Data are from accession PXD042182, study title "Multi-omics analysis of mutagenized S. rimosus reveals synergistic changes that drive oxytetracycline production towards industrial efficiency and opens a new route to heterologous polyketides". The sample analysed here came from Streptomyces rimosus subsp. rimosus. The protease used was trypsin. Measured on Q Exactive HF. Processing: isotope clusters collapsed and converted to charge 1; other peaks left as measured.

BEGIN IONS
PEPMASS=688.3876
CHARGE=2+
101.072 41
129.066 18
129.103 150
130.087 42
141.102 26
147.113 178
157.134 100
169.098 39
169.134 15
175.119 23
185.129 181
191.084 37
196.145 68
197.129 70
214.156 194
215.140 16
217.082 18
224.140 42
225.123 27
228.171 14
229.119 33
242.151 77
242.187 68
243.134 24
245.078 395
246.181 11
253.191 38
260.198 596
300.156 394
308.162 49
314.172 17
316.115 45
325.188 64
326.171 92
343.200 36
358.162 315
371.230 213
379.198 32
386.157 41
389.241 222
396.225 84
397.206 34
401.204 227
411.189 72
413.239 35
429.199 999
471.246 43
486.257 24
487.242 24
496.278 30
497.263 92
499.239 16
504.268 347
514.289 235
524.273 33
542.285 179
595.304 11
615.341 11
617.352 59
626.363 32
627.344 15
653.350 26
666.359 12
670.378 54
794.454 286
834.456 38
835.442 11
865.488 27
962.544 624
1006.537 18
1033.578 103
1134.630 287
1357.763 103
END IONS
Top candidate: QITAPAPAPRPEK (prob. 99%)
Modifications: none | Mass error: -0.9 ppm | Backbone bonds with an ion: 7 of 12 | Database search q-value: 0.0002 | Source protein: Linear gramicidin synthase subunit B (lgrB1, A0ABY3YSQ8) | Measured neutral mass: 1374.761 Da | Order taken from the database: Q1-I2, P7-A8, P9-E12
Fragment ions: 147.113 is y1; 626.363 is y5; 794.454 is y7; 865.488 is y8; 962.544 is y9; 1033.578 is y10; 1134.630 is y11; 242.151 is b2; 343.200 is b3; 615.341 is b12^2; 129.103 is y1-H2O; 130.087 is y1-NH3; 224.140 is b2-H2O; 225.123 is b2-NH3; 325.188 is b3-H2O; 326.171 is b3-NH3; 396.225 is b4-H2O; 397.206 is b4-NH3; 101.072 is a1; 214.156 is a2